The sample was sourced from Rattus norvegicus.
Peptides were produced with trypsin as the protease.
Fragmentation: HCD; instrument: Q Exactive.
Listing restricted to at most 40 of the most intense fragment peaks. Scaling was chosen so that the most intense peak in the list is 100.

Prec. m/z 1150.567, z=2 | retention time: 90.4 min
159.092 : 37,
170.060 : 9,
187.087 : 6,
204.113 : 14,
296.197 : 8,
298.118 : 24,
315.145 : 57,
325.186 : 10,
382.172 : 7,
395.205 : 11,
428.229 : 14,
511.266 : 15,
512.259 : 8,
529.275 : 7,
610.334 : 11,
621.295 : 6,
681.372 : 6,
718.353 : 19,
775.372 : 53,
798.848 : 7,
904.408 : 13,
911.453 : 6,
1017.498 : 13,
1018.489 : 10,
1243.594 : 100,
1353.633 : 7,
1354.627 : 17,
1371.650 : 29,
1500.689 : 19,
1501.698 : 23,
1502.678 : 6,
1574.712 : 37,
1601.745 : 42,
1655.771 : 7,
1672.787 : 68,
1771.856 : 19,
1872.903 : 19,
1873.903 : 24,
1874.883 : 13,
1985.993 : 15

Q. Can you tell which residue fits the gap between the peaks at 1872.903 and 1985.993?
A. Peak-to-peak difference 113.090; matches leucine or isoleucine (L/I), residue mass 113.084.

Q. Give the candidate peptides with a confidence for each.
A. WQLTVATEQPELEGPPEGYR, secure, 99%

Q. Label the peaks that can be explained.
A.
W immonium 159.09
b(2)-NH3 298.12
b(2) 315.15
y(3) 395.21
b(3) 428.23
b(4)-H2O 511.27
b(4) 529.28
b(5)-H2O 610.33
y(5) 621.30
b(6)-H2O 681.37
y(6) 718.35
y(7) 775.37
y(8) 904.41
b(8)-H2O 911.45
y(9) 1017.50
y(11) 1243.59
y(12)-H2O 1353.63
y(12)-NH3 1354.63
y(12) 1371.65
y(13) 1500.69
y(13) iso1 1501.70
y(14) 1601.75
y(15)-NH3 1655.77
y(15) 1672.79
y(16) 1771.86
y(17) 1872.90
y(17) iso1 1873.90
y(18) 1985.99

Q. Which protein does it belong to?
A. Nucleolar RNA helicase 2 (Ddx21, Q3B8Q1), residues 699 to 718 (other genes whose proteins hold it: 1).